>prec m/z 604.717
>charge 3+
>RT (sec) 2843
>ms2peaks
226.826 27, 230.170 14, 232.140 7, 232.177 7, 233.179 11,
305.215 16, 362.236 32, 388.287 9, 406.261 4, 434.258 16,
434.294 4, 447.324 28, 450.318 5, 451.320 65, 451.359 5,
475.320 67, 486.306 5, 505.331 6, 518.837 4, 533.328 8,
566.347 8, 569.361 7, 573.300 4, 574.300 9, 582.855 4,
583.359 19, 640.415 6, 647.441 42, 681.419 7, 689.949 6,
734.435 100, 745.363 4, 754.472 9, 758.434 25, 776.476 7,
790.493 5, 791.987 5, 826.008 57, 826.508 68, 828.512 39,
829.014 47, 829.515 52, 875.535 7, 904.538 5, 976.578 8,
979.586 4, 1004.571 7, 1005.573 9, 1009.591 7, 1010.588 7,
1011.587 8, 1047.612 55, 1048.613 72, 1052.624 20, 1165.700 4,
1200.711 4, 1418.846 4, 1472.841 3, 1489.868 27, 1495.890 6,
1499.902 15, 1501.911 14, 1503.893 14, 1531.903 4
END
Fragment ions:
* 305.22 = cleaved tag
* 406.26 = a1
* 434.26 = b1
* 434.29 = y1-NH3
* 451.32 = y1
* 505.33 = a2
* 518.84 = b4++
* 533.33 = b2
* 583.36 = b5++
* 640.42 = y6++
* 647.44 = y3
* 681.42 = b7++
* 689.95 = y7++
* 776.48 = y4
* 1165.70 = b5
Top hit: [TMTpro]-EVAK[TMTpro]EPVK[TMTpro]
Certainty: confident, 98%
Could also be: -
Mods: a TMTpro tag on the N-terminus, a TMTpro tag on K4 and a TMTpro tag on K8; Elemental formula: C64[13C]21H145N13[15N]6O22; Calculated monoisotopic mass: 1811.1338 Da; Intensity explained: 18%; Bond coverage: 5 of 7; From protein: TonB-like protein (Bd0180, Q6MRB1); Taxon: Bdellovibrio bacteriovorus; Neutral mass: 1811.129 Da; Order not shown by the fragments: A3-K4, P6-V7

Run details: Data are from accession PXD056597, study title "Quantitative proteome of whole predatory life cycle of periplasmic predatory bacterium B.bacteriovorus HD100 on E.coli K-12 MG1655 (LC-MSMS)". Material from Bdellovibrio bacteriovorus HD100 was analysed. Recorded for this sample: strain: HD100 and K-12 MG1655; material: cell pellet; genotype: wild type; medium: Ca/HEPES buffer. Peptides were generated by digestion with trypsin. Instrument: Orbitrap Fusion Lumos.